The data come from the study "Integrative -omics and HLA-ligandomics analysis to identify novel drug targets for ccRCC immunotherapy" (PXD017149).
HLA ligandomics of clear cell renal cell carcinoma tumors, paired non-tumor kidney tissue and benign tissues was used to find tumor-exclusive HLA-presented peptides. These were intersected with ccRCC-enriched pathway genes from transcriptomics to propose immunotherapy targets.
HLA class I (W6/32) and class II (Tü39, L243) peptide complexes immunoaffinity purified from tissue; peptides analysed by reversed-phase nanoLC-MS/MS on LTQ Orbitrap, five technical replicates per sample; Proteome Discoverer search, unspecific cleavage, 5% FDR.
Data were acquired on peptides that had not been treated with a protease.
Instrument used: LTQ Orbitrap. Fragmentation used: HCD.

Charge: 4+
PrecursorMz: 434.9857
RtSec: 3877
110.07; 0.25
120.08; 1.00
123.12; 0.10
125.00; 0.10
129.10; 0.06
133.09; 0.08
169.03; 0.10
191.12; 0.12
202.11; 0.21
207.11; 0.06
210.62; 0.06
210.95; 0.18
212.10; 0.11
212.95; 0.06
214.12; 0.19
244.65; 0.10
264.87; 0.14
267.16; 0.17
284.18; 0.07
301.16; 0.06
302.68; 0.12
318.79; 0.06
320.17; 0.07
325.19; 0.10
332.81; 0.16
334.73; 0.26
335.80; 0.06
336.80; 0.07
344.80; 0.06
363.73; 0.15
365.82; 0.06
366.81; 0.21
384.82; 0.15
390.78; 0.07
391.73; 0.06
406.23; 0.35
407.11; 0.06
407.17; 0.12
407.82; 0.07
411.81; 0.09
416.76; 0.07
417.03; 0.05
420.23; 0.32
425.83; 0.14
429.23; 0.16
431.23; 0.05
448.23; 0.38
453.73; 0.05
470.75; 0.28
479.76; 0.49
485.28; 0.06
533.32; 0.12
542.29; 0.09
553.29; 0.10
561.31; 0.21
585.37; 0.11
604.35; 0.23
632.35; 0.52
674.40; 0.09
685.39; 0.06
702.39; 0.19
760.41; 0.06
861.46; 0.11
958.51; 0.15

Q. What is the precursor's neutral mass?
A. The calculation (m/z − 1.00728) × 4 returns 1735.914 Da.

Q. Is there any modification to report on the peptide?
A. No, nothing to report.

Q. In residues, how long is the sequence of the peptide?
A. It contains 15 residues.

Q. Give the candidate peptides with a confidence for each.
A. GRSFLAFPTLRAYHT
Conf.: 99%

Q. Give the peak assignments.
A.
y6: 760.41
y7: 861.46
y7^2: 431.23
y8: 958.51
y8^2: 479.76
y8^3: 320.17
y9^2: 553.29
b3: 301.16
b4: 448.23
b5: 561.31
b6: 632.35
y8-H2O^2: 470.75
a4: 420.23
a5: 533.32
a6: 604.35
internal-PTLRAY: 702.39
imm H: 110.07
imm F: 120.08

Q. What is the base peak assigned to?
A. The peak at m/z 120.08 is imm F: the immonium ion of phenylalanine.